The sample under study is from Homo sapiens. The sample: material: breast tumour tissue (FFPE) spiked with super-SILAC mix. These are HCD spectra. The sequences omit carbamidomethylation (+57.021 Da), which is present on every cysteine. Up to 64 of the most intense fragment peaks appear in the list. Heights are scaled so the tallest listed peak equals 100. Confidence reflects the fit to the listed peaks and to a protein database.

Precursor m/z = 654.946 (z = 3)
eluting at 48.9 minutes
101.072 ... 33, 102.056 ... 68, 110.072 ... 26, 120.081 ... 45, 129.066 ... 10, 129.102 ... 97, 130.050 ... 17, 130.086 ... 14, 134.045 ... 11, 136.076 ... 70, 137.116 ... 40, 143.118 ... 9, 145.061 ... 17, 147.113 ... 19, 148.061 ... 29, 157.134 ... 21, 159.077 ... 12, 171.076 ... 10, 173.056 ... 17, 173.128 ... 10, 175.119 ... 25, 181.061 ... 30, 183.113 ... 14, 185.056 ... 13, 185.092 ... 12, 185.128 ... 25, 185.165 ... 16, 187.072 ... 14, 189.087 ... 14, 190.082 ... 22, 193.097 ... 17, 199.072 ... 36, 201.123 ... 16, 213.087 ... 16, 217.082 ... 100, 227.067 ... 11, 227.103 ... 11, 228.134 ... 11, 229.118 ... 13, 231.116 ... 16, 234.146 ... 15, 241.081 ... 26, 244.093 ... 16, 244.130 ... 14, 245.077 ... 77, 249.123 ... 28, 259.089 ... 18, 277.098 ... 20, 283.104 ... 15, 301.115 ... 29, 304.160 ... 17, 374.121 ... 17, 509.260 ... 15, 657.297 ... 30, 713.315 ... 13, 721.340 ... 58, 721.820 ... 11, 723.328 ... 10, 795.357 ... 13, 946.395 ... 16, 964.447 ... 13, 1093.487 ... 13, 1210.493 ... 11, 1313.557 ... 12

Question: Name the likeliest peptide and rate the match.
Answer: DEEFEGYEDKPDTSSSK
Match confidence: firm
Alternative assignments: none close

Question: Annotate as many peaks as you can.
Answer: 102.056 is imm. E, 120.081 is imm. F, 129.102 is y1-H2O, 130.086 is y1-NH3, 136.076 is imm. Y, 147.113 is y1, 217.082 is a2, 227.067 is b2-H2O, 234.146 is y2, 245.077 is b2, 374.121 is b3, 509.260 is y5, 657.297 is y12 2+, 713.315 is y13-NH3 2+, 721.340 is y7, 721.820 is y13 2+, 795.357 is y14 2+, 964.447 is y9, 1093.487 is y10

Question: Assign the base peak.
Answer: At m/z 217.082: a2, corresponding to the first 2 residues (DE), charge 1+, minus CO.

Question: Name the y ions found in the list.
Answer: y1, y2, y5, y7, y9, y10, y12, y13 and y14.

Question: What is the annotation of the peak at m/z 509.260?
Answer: Identity of m/z 509.260: y5 - the last 5 residues (TSSSK), charge 1+.

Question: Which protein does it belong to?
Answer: PAT complex subunit CCDC47 (CCDC47, Q96A33), residues 99 to 115.